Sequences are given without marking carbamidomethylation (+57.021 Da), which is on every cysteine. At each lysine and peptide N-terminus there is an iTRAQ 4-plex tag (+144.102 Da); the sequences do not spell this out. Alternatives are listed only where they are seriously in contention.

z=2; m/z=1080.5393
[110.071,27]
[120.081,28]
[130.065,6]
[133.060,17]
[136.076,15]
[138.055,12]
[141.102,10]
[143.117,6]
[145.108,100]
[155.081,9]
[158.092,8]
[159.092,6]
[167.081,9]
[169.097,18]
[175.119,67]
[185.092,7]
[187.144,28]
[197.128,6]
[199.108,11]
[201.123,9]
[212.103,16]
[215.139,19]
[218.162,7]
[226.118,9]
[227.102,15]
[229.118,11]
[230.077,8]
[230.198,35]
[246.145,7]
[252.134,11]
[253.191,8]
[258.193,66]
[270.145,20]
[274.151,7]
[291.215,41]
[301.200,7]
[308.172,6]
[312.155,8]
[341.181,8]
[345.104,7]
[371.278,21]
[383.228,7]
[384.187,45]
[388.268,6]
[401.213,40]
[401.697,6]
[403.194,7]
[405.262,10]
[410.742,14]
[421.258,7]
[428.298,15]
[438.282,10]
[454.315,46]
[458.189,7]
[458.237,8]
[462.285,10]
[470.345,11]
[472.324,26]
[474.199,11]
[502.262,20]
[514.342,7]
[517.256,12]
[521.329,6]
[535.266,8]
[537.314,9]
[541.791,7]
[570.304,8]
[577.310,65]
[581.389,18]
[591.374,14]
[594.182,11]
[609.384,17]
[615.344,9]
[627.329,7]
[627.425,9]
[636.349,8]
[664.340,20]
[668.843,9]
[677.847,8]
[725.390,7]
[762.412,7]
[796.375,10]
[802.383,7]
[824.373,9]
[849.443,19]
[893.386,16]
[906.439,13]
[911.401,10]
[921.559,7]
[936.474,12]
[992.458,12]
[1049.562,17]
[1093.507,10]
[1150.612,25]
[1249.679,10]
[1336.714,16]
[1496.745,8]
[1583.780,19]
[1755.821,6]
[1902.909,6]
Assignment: LFGDSCSVTLSSFLTPER, probability 0.99
Formula: C92[13C]3H150N23[15N]O31S
Intensity explained: 54%
Source protein: Alpha-mannosidase 2C1 (Man2c1, Q91W89)
Species: Mus musculus
Neutral mass: 2159.064 Da
Fragment ions:
120.081  imm F
145.108  intact tag
158.092  y1-NH3
175.119  y1
187.144  int TL-CO
197.128  int TL-H2O
199.108  int TP
201.123  int VT
215.139  int TL
227.102  int PE
230.198  a1
258.193  b1
384.187  y3-NH3
401.213  y3
405.262  b2
462.285  b3
502.262  y4
577.310  b4
615.344  y5
636.349  a5
664.340  b5
762.412  y6
796.375  a6
824.373  b6
849.443  y7
893.386  b7-H2O
911.401  b7
936.474  y8
992.458  b8-H2O
1049.562  y9
1093.507  b9-H2O
1150.612  y10
1249.679  y11
1336.714  y12
1496.745  y13
1583.780  y14
1755.821  y16
1902.909  y17

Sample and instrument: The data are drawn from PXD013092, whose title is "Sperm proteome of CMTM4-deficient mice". Sample: Mus musculus. Sample conditions: material: sperm; itraq mix: Cmtm4 knockout and wild type. The proteins had been digested by trypsin. Spectra were acquired on Q Exactive.